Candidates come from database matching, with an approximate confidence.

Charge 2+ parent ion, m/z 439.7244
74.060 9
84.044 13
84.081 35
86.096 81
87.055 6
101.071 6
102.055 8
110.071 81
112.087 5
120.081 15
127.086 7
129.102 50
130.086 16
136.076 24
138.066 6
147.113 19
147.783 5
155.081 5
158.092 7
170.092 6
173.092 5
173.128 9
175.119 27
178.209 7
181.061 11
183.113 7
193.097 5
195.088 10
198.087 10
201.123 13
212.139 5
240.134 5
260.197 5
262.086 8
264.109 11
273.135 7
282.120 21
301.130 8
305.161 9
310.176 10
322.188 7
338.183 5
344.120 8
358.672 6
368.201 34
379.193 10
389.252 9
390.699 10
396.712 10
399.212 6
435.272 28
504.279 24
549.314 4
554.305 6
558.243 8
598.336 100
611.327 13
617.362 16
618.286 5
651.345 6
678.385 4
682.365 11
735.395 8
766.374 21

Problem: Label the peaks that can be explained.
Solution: y1+ = 175.119; y3+ = 389.252; y4+ = 504.279; y5+ = 617.362; b2+ = 262.086; y1-NH3+ = 158.092; b2-CH4SO+ = 198.087; a1+ = 87.055; imm. T = 74.060; imm. L/I = 86.096; imm. R-NH3 = 112.087

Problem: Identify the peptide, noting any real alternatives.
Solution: NM[Oxidation]IDTLR
Est. probability: 99%

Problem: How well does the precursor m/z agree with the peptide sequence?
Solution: A theoretical m/z of 439.7237 puts the error at +1.7 ppm.

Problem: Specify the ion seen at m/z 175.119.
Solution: You are looking at y1+ at m/z 175.119, which corresponds to the last residue (R), charge 1+.

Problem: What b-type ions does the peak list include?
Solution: b2.